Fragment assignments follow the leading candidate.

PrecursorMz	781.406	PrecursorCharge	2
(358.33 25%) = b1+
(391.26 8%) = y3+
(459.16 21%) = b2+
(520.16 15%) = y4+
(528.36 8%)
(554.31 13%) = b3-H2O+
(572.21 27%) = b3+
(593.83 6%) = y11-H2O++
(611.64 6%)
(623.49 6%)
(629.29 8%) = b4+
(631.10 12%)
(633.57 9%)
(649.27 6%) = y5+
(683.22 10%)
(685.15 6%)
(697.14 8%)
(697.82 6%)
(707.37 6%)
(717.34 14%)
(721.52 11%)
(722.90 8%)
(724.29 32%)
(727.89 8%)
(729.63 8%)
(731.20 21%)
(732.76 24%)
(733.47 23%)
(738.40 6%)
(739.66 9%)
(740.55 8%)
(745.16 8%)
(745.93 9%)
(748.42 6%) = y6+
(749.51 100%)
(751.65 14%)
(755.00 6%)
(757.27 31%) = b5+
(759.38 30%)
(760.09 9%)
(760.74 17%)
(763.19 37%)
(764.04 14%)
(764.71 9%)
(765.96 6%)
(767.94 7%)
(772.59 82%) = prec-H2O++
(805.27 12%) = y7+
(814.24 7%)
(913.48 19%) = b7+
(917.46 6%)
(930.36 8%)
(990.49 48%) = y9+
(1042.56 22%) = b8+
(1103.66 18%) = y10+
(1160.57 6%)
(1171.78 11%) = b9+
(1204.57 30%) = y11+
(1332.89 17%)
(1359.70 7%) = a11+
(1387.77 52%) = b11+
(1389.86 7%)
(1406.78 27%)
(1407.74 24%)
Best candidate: [TMT6plex]-QTIGQGVEETDR
Match confidence: high, 99%
Alternative assignments: none close
Theoretical neutral mass: 1560.7947 Da
Share of listed intensity explained: 43%
Bonds covered: 10 of 11
Organism: Paratrimastix pyriformis
Precursor neutral mass: 1560.797 Da

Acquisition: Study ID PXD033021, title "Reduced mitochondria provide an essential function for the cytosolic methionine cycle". Organism of origin: Paratrimastix pyriformis. Experimental condition: material: cells; tmt channels: differential centrifugation subcellular fractions (LOPIT). Digestion of the proteins employed trypsin. Instrument = Orbitrap Fusion; fragmentation = CID. MS2 resolution: low (0.5 m/z tolerance).